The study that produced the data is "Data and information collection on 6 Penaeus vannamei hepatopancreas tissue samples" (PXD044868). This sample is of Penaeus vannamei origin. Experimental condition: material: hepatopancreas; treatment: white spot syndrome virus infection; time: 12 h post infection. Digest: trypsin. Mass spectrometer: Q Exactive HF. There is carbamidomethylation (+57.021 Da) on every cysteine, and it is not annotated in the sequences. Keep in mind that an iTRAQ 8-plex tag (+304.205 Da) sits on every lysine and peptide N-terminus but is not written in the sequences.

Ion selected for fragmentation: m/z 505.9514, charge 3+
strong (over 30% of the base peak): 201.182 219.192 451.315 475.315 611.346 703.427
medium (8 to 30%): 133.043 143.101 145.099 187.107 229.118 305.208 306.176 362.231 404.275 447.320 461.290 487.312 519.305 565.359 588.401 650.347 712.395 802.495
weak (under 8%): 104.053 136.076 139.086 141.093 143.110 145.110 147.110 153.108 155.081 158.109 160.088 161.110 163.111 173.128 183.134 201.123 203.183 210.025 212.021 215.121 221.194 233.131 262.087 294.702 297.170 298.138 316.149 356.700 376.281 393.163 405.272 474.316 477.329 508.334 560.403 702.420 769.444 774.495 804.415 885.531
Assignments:
- 104.053: imm M
- 305.208: cleaved tag
- 376.281: a1
- 404.275: b1
- 451.315: y1
- 508.334: y2
- 519.305: b2
- 565.359: y3
- 650.347: b3
- 769.444: y5
- 804.415: b5
Matches:
- VDMPGFGGK (confident)
Elemental formula: C54[13C]14H110N16[15N]2O18S
Calculated monoisotopic mass: 1514.8377 Da
Error: -3.5 ppm
Matched intensity: 20%
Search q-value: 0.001
Species: Penaeus vannamei
Apparently also in the isolation window: GLLDVTCK (3+, m/z 505.30): b2 475.315, b3 588.401, y2 611.346, b4 703.427, y3 712.395, b5 802.495